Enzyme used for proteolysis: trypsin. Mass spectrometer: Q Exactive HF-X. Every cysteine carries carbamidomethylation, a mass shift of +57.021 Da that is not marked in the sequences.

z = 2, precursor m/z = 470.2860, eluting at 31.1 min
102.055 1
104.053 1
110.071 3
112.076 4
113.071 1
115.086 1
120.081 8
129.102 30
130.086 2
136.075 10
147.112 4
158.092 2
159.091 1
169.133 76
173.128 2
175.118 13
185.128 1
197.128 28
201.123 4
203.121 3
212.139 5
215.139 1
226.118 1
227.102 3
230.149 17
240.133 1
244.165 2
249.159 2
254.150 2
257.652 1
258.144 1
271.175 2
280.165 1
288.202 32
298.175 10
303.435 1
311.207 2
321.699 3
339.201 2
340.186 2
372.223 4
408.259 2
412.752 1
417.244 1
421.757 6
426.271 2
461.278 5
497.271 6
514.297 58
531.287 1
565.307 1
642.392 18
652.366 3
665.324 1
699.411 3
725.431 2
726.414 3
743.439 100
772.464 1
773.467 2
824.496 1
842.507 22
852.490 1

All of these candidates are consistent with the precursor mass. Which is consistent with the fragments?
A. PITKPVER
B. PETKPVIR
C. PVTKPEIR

Result: C, PVTKPEIR. Match counts for b and y ions: 3 for A, 6 for B and 15 for C.

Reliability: 99%
Peak labels: 175.118 (y1), 288.202 (y2), 417.244 (y3), 514.297 (y4), 257.652 (y4++), 642.392 (y5), 321.699 (y5++), 743.439 (y6), 372.223 (y6++), 842.507 (y7), 421.757 (y7++), 197.128 (b2), 298.175 (b3), 426.271 (b4), 652.366 (b6), 158.092 (y1-NH3), 271.175 (y2-NH3), 497.271 (y4-NH3), 725.431 (y6-H2O), 726.414 (y6-NH3), 824.496 (y7-H2O), 412.752 (y7-H2O++), 280.165 (b3-H2O), 408.259 (b4-H2O), 169.133 (a2), 461.278 (prec-H2O++), 173.128 (int VT-CO), 201.123 (int VT), 212.139 (int TK-H2O), 227.102 (int PE), 230.149 (int TK), 340.186 (int PEI), 102.055 (E immonium)